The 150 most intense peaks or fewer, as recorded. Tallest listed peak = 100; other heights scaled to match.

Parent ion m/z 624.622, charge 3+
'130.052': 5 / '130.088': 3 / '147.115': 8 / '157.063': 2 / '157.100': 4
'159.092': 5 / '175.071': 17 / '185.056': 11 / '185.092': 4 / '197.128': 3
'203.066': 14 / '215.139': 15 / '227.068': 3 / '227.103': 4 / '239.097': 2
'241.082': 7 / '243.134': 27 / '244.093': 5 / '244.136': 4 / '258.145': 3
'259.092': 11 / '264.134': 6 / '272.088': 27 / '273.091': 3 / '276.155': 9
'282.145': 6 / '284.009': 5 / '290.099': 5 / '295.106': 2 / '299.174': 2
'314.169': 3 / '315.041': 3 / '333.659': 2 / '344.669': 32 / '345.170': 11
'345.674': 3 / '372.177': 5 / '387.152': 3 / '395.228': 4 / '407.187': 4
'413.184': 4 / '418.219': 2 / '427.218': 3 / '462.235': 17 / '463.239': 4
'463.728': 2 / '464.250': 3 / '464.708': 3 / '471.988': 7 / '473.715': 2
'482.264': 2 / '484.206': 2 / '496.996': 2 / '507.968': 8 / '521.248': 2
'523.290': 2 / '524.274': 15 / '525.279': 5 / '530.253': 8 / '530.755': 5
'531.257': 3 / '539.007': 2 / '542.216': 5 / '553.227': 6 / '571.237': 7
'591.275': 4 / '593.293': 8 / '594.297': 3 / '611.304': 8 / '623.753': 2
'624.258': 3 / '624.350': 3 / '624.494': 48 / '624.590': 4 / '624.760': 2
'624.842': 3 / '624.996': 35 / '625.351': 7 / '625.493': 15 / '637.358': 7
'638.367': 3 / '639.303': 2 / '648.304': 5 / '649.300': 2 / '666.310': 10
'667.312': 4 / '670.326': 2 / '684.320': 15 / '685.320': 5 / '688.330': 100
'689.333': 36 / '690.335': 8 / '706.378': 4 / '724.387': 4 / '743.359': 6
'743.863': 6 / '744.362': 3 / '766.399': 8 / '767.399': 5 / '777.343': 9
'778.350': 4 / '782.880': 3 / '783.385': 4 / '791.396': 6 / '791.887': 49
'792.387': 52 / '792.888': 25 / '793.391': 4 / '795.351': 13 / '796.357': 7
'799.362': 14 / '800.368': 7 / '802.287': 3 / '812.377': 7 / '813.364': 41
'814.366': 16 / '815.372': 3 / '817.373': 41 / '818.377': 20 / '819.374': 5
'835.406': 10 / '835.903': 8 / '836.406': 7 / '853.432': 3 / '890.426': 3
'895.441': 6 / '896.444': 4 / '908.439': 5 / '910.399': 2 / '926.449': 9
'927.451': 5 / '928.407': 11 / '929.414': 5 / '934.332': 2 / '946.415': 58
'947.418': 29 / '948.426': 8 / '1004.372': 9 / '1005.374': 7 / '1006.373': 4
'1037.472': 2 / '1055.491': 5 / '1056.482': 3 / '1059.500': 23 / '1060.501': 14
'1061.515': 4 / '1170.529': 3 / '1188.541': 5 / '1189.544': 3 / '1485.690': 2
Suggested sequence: DSSPPSLQ(+0.98)IEEPEWEK
Confidence: high
Mods: deamidation on Q8
From protein: Protein FAM234B (FAM234B, A2RU67)
Protein positions: 352-367
Protein's organism: Homo sapiens
Neutral mass: 1870.844 Da
Residues whose order the peaks leave open: D1-S2
Annotated peaks: y5 = 688.330 | y7 = 946.415 | y13(2+) 13C = 792.387 | y13(2+) = 791.887 | b8 = 813.364 | y6 = 817.373 | y5 13C = 689.333 | y5(2+) = 344.669 | y7 13C = 947.418 | b3-H2O = 272.088 | int LQ(+0.98) = 243.134 | y13(2+) 13C2 = 792.888 | y8 = 1059.500 | y6 13C = 818.377 | y3 = 462.235 | a2 = 175.071 | b8 13C = 814.366 | b7 = 684.320 | int PPSLQ(+0.98) = 524.274 | int LQ(+0.98)-CO = 215.139 | y6-H2O = 799.362 | y8 13C = 1060.501 | b2 = 203.066 | b8-H2O = 795.351 | y5(2+) 13C = 345.170 | int EE = 259.092 | y7-H2O = 928.407 | b2-H2O = 185.056 | b7-H2O = 666.310 | y14(2+) = 835.406 | b9 = 926.449 | y2 = 276.155 | y14(2+) 13C = 835.903 | y1 = 147.115 | y8(2+) = 530.253 | y5 13C2 = 690.335 | y7 13C2 = 948.426 | b8-H2O 13C = 796.357 | b6 = 571.237 | y6-H2O 13C = 800.368 | y14(2+) 13C2 = 836.406 | int PPSLQ(+0.98)I = 637.358 | int EE-H2O = 241.082 | b6-H2O = 553.227 | y12(2+) = 743.359 | int SPP = 282.145 | y12(2+) 13C = 743.863 | int SPP-H2O = 264.134 | b7 13C = 685.320 | int Q(+0.98)IE = 372.177 | y8(2+) 13C = 530.755 | b9-H2O = 908.439 | b9 13C = 927.451 | y7-H2O 13C = 929.414 | y9 = 1188.541 | b10 = 1055.491 | b3 = 290.099 | immonium W = 159.092 | y6 13C2 = 819.374 | int PPSLQ(+0.98) 13C = 525.279 | y3 13C = 463.239 | y4 = 591.275 | int SP = 185.092 | y13(2+) 13C3 = 793.391 | int EP = 227.103 | int PPSL = 395.228 | int PEW = 413.184 | y13-H2O(2+) 13C = 783.385 | b7-H2O 13C = 667.312 | int LQ(+0.98) 13C = 244.136 | y9 13C = 1189.544 | y2-H2O = 258.145 | b3-H2O 13C = 273.091 | int PSLQ(+0.98) = 427.218 | b8 13C2 = 815.372 | int PPSLQ(+0.98)I 13C = 638.367 | y13-H2O(2+) = 782.880 | y9-H2O = 1170.529 | b4 = 387.152 | y8(2+) 13C2 = 531.257 | y7-H2O(2+) = 464.708 | y12(2+) 13C2 = 744.362 | y5(2+) 13C2 = 345.674 | y1-NH3 = 130.088 | y5-H2O = 670.326 | b10-H2O = 1037.472 | y8-H2O(2+) = 521.248 | y7(2+) = 473.715 | b5 = 484.206

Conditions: Sample origin: Homo sapiens. Proteins were cut into peptides with trypsin. How were the ions fragmented? By HCD.